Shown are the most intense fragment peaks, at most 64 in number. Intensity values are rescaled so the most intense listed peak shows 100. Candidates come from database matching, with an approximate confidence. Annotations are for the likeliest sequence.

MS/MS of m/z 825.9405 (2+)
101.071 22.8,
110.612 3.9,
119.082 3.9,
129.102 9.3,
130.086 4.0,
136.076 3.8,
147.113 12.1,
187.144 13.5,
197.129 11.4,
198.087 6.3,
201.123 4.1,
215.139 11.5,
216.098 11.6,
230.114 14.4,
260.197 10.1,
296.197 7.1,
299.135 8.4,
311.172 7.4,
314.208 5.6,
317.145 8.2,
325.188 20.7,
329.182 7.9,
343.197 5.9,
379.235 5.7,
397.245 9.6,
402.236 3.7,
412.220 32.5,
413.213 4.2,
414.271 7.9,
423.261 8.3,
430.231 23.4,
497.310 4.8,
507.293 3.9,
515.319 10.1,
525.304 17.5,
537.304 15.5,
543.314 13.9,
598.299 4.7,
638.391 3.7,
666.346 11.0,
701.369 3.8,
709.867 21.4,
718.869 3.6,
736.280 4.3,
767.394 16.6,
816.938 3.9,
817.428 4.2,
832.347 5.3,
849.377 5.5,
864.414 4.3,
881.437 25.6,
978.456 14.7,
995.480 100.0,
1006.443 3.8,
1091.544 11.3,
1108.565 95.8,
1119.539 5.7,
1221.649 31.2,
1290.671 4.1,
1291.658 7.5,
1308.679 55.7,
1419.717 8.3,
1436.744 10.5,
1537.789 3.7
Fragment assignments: y1 +K 147.113, y2 +L 260.197, y3 +Y 423.261, y4 +N 537.304, y5 +E 666.346, y6 +T 767.394, y7 +N 881.437, y8 +N 995.480, y9 +I 1108.565, y10 +L 1221.649, y11 +S 1308.679, y12 +Q 1436.744, y12 2+ 718.869, y13 +T 1537.789, b2 +IT 215.139, b3 +Q 343.197, b4 +S 430.231, b5 +L 543.314, y1-H2O 129.102, y1-NH3 130.086, y7-NH3 864.414, y8-NH3 978.456, y9-NH3 1091.544, y11-H2O 1290.671, y11-NH3 1291.658, y12-NH3 1419.717, y12-H2O 2+ 709.867, b2-H2O 197.129, b3-H2O 325.188, b4-H2O 412.220, b5-H2O 525.304, b6-H2O 638.391, a2 187.144, a4 402.236, a5 515.319, parent-H2O 2+ 816.938, parent-NH3 2+ 817.428, internal-QS-H2O 198.087, internal-SL 201.123, internal-QS 216.098, internal-TQ 230.114, internal-SLI-H2O 296.197, internal-TQS-H2O 299.135, internal-QSL-H2O 311.172, internal-SLI 314.208, internal-TQS 317.145, internal-QSL 329.182, imm(Q) 101.071, imm(Y) 136.076
Ranking:
#1 ITQSLINNTENYLK (prob. 0.99)
Modified residues: none | Chemical formula: C72H119N19O25 | Calculated mass: 1649.8625 Da | Matched intensity: 91% | Backbone bonds with an ion: 13 of 13 | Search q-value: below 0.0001 | Species: Cellulophaga lytica | Precursor neutral mass: 1649.866 Da | Order not fixed by the main ion series: none

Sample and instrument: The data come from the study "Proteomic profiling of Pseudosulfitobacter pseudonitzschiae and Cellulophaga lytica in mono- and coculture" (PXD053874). Organisms in this study: Cellulophaga lytica and Pseudosulfitobacter pseudonitzschiae. Conditions of this sample: material: cells from agar colonies; medium: RMAR agar (1.2% agar). The proteins underwent trypsin digestion. Tandem mass spectra were obtained on Orbitrap Exploris 480 by means of HCD fragmentation.